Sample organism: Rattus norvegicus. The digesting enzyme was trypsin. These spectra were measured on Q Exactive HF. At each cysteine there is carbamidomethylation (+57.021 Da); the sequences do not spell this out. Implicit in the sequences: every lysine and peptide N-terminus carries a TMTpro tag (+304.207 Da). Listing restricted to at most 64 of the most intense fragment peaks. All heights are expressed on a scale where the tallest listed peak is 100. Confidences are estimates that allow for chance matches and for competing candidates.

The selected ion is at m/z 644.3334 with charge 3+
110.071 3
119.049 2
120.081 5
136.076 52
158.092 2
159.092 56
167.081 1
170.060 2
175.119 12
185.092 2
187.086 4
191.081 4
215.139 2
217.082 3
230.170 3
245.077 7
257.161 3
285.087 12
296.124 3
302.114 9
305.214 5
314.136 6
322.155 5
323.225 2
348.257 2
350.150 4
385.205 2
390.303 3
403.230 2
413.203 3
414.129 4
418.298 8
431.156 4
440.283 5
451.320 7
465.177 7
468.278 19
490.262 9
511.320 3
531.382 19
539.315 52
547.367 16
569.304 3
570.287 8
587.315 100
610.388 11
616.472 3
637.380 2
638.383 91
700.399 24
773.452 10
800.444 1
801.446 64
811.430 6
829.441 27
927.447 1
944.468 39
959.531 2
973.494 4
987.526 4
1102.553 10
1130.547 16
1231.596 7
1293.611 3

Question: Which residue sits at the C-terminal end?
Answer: Arginine, i.e. R.

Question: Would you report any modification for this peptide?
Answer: No, there is none to report.

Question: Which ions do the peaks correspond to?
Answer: 175.119 y1 +R; 403.230 y3 +EV; 490.262 y4 +S; 587.315 y5 +P; 700.399 y6 +L; 829.441 y7 +E; 944.468 y8 +D; 1130.547 y9 +W; 1293.611 y10 +Y; 468.278 b1 +Y; 539.315 b2 +A; 638.383 b3 +V; 801.446 b4 +Y; 987.526 b5 +W; 1102.553 b6 +D; 1231.596 b7 +E; 158.092 y1-NH3; 257.161 y2-NH3; 569.304 y5-H2O; 570.287 y5-NH3; 811.430 y7-H2O; 927.447 y8-NH3; 440.283 a1; 511.320 a2; 610.388 a3; 773.452 a4; 959.531 a5; 167.081 internal-PS-H2O; 185.092 internal-PS; 217.082 internal-SE; 245.077 internal-DE; 296.124 internal-PSE-H2O; 302.114 internal-WD; 314.136 internal-PSE; 322.155 internal-YW-CO; 350.150 internal-YW; 413.203 internal-PSEV; 431.156 internal-WDE; 465.177 internal-YWD; 136.076 immonium Y; 159.092 immonium W; 305.214 whole tag

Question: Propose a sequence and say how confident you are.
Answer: YAVYWDELPSEVR
Conf.: confident

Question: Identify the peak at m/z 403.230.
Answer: The ion at m/z 403.230 is y3, corresponding to the last 3 residues (EVR), charge 1+.